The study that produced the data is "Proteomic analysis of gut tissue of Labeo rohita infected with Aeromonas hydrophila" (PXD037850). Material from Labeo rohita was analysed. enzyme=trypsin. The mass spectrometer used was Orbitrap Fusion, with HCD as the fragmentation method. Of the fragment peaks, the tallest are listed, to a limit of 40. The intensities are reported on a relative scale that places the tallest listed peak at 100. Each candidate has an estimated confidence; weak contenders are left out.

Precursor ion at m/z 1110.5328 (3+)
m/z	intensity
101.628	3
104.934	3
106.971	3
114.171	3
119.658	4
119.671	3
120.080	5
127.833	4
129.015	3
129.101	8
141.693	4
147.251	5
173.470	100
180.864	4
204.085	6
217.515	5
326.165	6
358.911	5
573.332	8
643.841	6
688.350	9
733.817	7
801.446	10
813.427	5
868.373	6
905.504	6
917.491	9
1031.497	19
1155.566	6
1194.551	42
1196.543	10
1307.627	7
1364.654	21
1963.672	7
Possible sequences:
  TDEKPLFSIDTVASSENMGIYDDIDADVLR (prob. 60%)
  other (prob. 40%)
Ion assignments:
| m/z | ion |
|---|---|
| 1194.551 | y10 |
| 1364.654 | y12 |
| 1031.497 | y9 |
| 801.446 | y7 |
| 688.350 | y6 |
| 573.332 | y5 |
| 1307.627 | y11 |
| 813.427 | b7-H2O |
| 120.080 | imm F |